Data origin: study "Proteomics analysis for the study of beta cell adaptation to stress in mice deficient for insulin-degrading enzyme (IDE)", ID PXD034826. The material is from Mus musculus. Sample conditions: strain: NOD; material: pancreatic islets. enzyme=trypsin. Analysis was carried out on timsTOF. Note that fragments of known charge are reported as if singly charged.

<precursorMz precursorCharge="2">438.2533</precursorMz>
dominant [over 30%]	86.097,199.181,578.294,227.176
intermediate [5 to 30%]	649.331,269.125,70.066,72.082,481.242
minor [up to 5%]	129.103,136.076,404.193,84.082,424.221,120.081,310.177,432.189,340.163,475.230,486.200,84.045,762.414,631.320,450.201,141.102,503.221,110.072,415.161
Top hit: LLAPGNYK 99%
PTMs: none
Theoretical neutral mass: 874.4913 Da
Error: +0.9 ppm
Intensity explained: 91%
Bonds covered: 6 of 7
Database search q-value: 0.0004
Species: Mus musculus
Precursor neutral mass: 874.492 Da
Order not fixed by the main ion series: Y7-K8
Assignments:
ion	m/z
y2 +YK	310.177
y3 +N	424.221
y4 +G	481.242
y5 +P	578.294
y6 +A	649.331
y7 +L	762.414
b2 +LL	227.176
y1-H2O	129.103
a2	199.181
int PGN	269.125
int APGN	340.163
int PGNY	432.189
imm. P	70.066
imm. K-NH3	84.082
imm. L/I	86.097
imm. Y	136.076